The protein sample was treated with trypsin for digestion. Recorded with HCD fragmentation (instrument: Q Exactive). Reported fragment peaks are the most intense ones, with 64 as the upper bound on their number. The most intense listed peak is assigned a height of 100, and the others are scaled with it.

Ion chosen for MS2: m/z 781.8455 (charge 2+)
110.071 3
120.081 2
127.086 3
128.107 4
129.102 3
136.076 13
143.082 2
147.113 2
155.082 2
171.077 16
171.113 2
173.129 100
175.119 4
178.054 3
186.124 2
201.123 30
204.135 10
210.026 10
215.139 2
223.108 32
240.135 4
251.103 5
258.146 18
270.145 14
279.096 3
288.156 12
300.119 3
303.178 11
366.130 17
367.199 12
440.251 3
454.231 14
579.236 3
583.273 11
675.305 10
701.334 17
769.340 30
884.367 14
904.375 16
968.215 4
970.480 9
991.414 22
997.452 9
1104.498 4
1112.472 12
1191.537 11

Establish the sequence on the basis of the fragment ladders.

The precursor is at m/z 781.8455, its charge is 2+, and its neutral mass is 1561.676 Da.

From a start of water plus a proton (19.018), the y ions read from the C-terminal end:
y1 147.113: +128.095 = K
y2 204.135: +57.022 = G
y3 367.199: +163.064 = Y
y4 454.231: +87.032 = S
y5 583.273: +129.042 = E
y? 769.340: +186.067 = possibly W, or A + D, or E + G (order not shown)
y? 884.367: +115.027 = D
y? 997.452: +113.085 = L/I
y? 1112.472: +115.020 = D
Difference between MH+ and the last y ion: 450.21 = unidentified residues

b series, reading in from the N-terminus, initial value a proton (1.007):
b2 201.123: +200.116 = possibly L/I + S, or T + V (order not shown)
b3 288.156: +87.033 = S

Between the cleavages of b 288.156 and y 1112.472, by the precursor mass: 163.06 = Y

The steps fix {200.116}SYDLD{186.067}ESYGK, where a mass stands for residues that they leave open. Leu and Ile weigh the same, so both are written L.

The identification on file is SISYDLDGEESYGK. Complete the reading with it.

SI accounts for the 200.116 gap (calc. 200.116).
GE accounts for the 186.067 gap (calc. 186.064).
Total: 1561.678 Da calculated, 1561.676 Da from the precursor.

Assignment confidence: high, 99%
Peak identities: y1-H2O (129.102), Imm-Y (136.076), y1 (147.113), a2 (173.129), y2-H2O (186.124), b2 (201.123), y2 (204.135), internal SY-CO (223.108), internal SY (251.103), b3-H2O (270.145), internal YD (279.096), b3 (288.156), internal SYD (366.130), y3 (367.199), y4 (454.231), y5 (583.273), y7 (769.340), y8 (884.367), y9 (997.452), y10 (1112.472)